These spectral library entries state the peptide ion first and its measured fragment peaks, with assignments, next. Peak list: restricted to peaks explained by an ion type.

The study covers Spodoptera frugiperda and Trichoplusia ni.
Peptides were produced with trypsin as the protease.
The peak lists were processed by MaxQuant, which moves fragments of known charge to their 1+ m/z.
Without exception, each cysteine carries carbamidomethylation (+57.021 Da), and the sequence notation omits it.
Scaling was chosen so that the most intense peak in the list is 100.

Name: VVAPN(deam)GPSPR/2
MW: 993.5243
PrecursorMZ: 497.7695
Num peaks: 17
141.102 2 internal AP-CO
169.098 1 internal AP
171.149 18 a2
199.144 22 b2
213.087 2 internal PN(deam)
270.110 1 internal PN(deam)G
270.182 5 b3
456.257 4 y4
513.279 25 y5
610.297 1 y6-H2O
611.281 1 y6-NH3
628.306 31 y6
707.344 2 y7-H2O
725.358 100 y7
778.385 3 y8-H2O
796.395 27 y8
895.460 3 y9
Posterior probability: 99%